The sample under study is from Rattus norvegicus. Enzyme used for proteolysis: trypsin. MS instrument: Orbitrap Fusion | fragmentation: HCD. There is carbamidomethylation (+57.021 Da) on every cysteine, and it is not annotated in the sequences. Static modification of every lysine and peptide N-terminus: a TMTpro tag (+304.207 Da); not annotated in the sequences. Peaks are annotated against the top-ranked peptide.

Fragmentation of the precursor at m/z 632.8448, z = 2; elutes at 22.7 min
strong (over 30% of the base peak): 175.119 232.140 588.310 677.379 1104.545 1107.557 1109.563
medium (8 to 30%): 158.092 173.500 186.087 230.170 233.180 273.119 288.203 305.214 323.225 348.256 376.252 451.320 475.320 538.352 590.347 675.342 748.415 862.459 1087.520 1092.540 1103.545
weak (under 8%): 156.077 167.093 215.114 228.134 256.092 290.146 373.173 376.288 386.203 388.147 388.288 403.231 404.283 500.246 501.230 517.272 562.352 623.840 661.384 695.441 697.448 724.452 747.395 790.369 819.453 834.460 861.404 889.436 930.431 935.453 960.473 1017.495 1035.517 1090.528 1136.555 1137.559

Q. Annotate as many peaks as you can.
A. 158.09 = y1-NH3+, 175.12 = y1+, 186.09 = int(AN), 228.13 = int(NL), 273.12 = y2-NH3+, 290.15 = y2+, 305.21 = cleaved tag, 348.26 = a1+, 373.17 = int(VSDA), 376.25 = b1+, 386.20 = y3-NH3+, 388.15 = int(SDAN), 403.23 = y3+, 475.32 = b2+, 500.25 = y4-NH3+, 517.27 = y4+, 562.35 = b3+, 588.31 = y5+, 623.84 = precursor-H2O++, 677.38 = b4+, 748.42 = b5+, 790.37 = y7+, 834.46 = a6+, 862.46 = b6+, 889.44 = y8+

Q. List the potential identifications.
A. AVSDANLDR
Match confidence: 0.99
Other contenders: none found

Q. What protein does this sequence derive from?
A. Coiled-coil domain containing 28A (Ccdc28a, A0A8I5ZQU5), residues 147 to 155.

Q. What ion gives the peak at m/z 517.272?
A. That's y4+ at m/z 517.272, in other words the last 4 residues (NLDR), charge 1+.

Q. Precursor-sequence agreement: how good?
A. Referenced to the computed m/z of 632.8445, the error is +0.5 ppm.

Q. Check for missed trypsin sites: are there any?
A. None.